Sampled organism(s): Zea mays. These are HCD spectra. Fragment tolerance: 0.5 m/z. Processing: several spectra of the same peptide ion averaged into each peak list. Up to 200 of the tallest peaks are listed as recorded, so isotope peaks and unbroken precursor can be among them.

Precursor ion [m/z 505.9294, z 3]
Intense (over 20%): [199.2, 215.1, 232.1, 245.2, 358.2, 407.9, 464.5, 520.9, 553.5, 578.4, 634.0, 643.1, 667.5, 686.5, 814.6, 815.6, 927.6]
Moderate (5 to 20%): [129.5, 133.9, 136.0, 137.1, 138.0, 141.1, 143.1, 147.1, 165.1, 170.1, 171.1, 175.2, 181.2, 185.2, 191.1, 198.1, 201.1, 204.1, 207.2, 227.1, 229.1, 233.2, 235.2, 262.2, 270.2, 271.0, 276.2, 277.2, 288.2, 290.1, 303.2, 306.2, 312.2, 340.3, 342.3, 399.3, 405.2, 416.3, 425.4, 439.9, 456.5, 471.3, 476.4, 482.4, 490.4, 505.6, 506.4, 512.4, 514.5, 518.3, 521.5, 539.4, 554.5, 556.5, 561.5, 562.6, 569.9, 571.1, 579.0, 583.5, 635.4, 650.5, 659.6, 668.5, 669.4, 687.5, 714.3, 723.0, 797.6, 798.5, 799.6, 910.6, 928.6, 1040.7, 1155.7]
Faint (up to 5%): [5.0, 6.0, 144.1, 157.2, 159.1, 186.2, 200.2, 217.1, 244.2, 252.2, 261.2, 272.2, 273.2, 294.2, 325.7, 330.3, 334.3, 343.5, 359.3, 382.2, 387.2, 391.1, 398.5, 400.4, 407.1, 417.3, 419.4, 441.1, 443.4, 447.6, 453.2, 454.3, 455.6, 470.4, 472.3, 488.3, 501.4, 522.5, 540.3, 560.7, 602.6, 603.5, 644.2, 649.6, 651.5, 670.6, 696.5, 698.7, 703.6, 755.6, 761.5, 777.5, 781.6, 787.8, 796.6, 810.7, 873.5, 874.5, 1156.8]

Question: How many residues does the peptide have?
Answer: Length: 12 residues.

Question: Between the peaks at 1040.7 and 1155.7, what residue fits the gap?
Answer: Observed difference: 115.0. Matching residue: aspartate (D). Residue mass: 115.0.

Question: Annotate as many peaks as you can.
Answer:
| m/z | ion |
|---|---|
| 147.1 | y1 |
| 303.2 | y2 |
| 416.3 | y3 |
| 553.5 | y4 |
| 667.5 | y5 |
| 814.6 | y6 |
| 407.9 | y6^2 |
| 927.6 | y7 |
| 464.5 | y7^2 |
| 1040.7 | y8 |
| 520.9 | y8^2 |
| 1155.7 | y9 |
| 578.4 | y9^2 |
| 643.1 | y10^2 |
| 723.0 | y11^2 |
| 232.1 | b2 |
| 425.4 | b7^2 |
| 797.6 | y6-NH3 |
| 634.0 | y10-H2O^2 |
| 204.1 | a2 |
| 399.3 | y3-NH3 or y6-NH3^2 |
| 482.4 | b8^2 or y11^3 |
| 417.3 | y3 isotope |
| 554.5 | y4 isotope |
| 668.5 | y5 isotope |
| 798.5 | y6-NH3 isotope |
| 815.6 | y6 isotope |
| 928.6 | y7 isotope |
| 1156.8 | y9 isotope |

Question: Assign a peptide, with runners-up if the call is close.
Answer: AC(+57.02)EDLIFNHLRK (prob. 0.99)

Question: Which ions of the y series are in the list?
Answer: y1, y2, y3, y4, y5, y6, y7, y8, y9, y10 and y11.

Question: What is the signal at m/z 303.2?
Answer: m/z 303.2 is identified as y2, representing the last 2 residues (RK), charge 1+.

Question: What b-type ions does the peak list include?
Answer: b2 and b7.